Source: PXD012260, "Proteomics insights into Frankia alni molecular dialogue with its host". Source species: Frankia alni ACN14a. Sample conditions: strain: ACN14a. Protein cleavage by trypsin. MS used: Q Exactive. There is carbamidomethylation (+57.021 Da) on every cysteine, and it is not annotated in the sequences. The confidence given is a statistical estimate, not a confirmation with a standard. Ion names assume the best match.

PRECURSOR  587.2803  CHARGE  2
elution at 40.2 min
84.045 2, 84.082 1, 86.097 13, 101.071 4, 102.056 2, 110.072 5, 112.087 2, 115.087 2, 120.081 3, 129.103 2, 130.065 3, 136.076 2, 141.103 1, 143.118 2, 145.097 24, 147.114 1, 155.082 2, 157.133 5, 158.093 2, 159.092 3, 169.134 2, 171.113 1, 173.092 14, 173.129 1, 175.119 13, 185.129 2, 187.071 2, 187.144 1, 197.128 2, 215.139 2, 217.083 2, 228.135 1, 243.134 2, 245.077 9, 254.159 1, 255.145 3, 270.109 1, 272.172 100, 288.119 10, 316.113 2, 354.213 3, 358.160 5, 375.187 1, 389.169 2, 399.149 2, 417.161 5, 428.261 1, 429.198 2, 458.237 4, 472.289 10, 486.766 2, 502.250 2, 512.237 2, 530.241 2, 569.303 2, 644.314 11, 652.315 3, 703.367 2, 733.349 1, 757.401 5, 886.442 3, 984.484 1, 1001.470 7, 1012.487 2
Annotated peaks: 84.045 imm. E-H2O; 86.097 imm. L/I; 102.056 imm. E; 112.087 imm. R-NH3; 145.097 a_2+; 155.082 b_2-H2O+; 158.093 y_1-NH3+; 159.092 imm. W; 173.092 b_2+; 175.119 y_1+; 187.071 int. AD; 215.139 int. EL-CO; 217.083 int. DE-CO; 243.134 int. EL; 245.077 int. DE; 255.145 y_2-NH3+; 270.109 b_3-H2O+; 272.172 y_2+; 288.119 b_3+; 316.113 int. ADE; 358.160 int. DEL; 389.169 a_4+; 399.149 b_4-H2O+; 417.161 b_4+; 429.198 int. ADEL; 458.237 y_4+; 502.250 a_5+; 512.237 b_5-H2O+; 530.241 b_5+; 644.314 y_5+; 757.401 y_6+; 886.442 y_7+; 1001.470 y_8+
Shortlist: {"TADELWADPR": "99%"}
PTMs: none | Molecular formula: C51H76N14O18 | Calculated monoisotopic mass: 1172.5462 Da | Matched intensity: 79% | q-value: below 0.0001 | Protein's organism: Frankia alni | Measured neutral mass: 1172.546 Da